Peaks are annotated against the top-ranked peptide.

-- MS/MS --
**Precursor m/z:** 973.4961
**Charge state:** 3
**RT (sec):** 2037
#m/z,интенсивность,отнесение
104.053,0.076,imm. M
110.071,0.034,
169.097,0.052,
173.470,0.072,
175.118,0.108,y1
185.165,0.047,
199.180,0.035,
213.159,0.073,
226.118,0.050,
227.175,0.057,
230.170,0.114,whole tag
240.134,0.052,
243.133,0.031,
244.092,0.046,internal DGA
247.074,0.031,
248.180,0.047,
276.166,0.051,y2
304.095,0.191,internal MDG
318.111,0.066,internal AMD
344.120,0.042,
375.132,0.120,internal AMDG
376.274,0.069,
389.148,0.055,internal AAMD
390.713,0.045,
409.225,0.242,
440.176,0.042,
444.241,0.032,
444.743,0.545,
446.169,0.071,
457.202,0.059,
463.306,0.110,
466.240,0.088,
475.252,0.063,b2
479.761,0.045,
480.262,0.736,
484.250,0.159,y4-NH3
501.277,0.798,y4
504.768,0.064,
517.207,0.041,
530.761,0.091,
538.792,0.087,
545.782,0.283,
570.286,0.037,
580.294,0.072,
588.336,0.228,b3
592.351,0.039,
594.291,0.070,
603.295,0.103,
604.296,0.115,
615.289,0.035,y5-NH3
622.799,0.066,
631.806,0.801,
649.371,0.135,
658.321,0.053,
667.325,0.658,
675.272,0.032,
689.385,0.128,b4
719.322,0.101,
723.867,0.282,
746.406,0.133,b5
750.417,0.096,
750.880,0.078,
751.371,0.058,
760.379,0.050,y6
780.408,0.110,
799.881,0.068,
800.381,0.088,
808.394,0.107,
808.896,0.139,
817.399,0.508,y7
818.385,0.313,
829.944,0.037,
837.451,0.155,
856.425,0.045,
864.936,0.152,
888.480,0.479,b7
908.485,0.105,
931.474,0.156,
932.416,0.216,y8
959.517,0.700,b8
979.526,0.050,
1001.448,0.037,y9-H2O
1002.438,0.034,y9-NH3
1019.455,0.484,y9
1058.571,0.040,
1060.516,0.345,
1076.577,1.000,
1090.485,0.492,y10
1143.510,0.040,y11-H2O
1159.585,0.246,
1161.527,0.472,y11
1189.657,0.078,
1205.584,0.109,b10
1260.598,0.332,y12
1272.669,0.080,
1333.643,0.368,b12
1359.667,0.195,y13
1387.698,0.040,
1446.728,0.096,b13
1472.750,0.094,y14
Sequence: (tmt)-NMITGAAAMDGAIIVVAASDGQMPQTR - high
Calculated mass: 2917.4663 Da; Mass error: +0.1 ppm; Share of listed intensity explained: 43%; Order not shown by the fragments: N1-M2, M9-D10, G11-A12, Q22-M23, P24-Q25

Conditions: Source species: Thermochaetoides thermophila. Experimental condition: strain: CGMCC 3.17990; material: mycelium; medium: CCM medium; time: 3 days growth; temperature: 30, 50 and 55 °C mixed in one TMT set; fraction: 11. Proteins were cut into peptides with trypsin. The fragmentation method was HCD, and the measurements were made on Q Exactive Plus.